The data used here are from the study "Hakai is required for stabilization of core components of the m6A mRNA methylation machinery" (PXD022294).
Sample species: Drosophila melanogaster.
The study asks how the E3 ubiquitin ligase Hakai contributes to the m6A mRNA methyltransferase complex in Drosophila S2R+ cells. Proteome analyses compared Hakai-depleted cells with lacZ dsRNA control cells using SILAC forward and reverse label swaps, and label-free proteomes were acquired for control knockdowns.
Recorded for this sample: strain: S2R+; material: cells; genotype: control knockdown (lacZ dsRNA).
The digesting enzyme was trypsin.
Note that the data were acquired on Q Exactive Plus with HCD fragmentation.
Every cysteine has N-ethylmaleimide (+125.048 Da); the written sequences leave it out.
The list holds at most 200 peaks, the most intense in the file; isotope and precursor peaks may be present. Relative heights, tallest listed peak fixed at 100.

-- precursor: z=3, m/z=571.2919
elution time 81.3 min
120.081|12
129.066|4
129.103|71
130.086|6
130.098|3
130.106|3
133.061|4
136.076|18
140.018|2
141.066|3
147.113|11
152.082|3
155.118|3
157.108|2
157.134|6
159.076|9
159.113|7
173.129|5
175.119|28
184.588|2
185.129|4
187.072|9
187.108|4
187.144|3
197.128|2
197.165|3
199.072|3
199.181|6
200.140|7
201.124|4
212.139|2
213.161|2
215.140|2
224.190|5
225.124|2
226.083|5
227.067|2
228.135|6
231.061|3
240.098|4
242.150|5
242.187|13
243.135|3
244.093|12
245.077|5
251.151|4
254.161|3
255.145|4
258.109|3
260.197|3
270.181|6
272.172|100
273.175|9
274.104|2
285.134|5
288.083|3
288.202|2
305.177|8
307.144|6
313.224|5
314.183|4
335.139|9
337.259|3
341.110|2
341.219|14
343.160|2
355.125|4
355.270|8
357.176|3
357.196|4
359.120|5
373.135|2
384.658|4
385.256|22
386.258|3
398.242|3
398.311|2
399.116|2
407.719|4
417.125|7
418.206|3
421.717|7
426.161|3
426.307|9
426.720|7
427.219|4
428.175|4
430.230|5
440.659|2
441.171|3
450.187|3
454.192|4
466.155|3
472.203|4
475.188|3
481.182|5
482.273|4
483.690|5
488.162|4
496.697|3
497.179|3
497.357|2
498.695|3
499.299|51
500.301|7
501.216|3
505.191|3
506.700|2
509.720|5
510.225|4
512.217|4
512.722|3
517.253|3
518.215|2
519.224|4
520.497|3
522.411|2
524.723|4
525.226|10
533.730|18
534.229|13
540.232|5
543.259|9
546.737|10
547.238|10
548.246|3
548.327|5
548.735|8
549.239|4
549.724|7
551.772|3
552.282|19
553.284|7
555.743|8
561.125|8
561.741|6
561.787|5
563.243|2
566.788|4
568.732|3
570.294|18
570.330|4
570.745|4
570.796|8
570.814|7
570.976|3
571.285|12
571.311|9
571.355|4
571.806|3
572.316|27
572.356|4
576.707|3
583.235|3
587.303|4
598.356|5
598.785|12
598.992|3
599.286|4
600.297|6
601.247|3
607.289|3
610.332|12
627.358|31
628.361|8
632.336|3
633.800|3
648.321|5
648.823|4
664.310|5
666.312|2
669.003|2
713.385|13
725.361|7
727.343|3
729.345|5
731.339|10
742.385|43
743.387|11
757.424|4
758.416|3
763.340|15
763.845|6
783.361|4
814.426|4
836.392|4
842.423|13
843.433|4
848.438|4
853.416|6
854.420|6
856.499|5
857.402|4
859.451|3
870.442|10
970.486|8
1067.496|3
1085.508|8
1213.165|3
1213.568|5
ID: IKIAGDDEQDQNIPR
Assignment confidence: 0.98
Modifications: none
Formula: C71H118N22O27
Precursor mass error: +0.1 ppm
Share of listed intensity explained: 43%
Cleavages seen: 12 of 14
Neutral mass: 1710.854 Da
Peak identities:
- 272.17: y2
- 499.30: y4
- 742.39: y6
- 627.36: y5
- 175.12: y1
- 385.26: y3
- 713.39: b7
- 242.19: b2
- 842.42: b8
- 244.09: int. QD
- 610.33: y5-NH3
- 743.39: y6 isotope
- 870.44: y7
- 273.18: y2 isotope
- 426.31: b4
- 543.26: b10 2+
- 1085.51: b10
- 970.49: b9
- 355.27: b3
- 628.36: y5 isotope
- 200.14: int. NI-CO
- 500.30: y4 isotope
- 417.13: int. GDDE
- 725.36: y6-NH3
- 426.72: y7-H2O 2+
- 421.72: b8 2+
- 157.13: int. IA-CO
- 853.42: y7-NH3
- 854.42: y7-NH3 isotope
- 228.14: int. NI
- 598.36: b6
- 664.31: b12 2+
- 1213.57: b11
- 242.15: int. IAG
- 313.22: int. KIA
- 245.08: int. DE
- 359.12: int. AGDD
- 129.07: int. AG
- 427.22: y7-H2O 2+ isotope
- 185.13: int. IA
- 240.10: int. EQ-H2O
- 255.15: y2-NH3
- 355.13: int. DEQ-H2O
- 488.16: int. DDEQ
- 314.18: y5 2+
- 814.43: a8
- 357.20: b7 2+
- 482.27: y4-NH3
- 843.43: b8 isotope
- 357.18: int. IAGD
- 231.06: int. DD
- 254.16: y2-H2O
- 607.29: b11 2+
- 288.08: int. GDD
- 386.26: y3 isotope
- 258.11: int. EQ
- 337.26: b3-H2O
- 1067.50: b10-H2O
- 373.14: int. DEQ
- 398.31: a4
- 227.07: int. DE-H2O
- 157.11: y1-H2O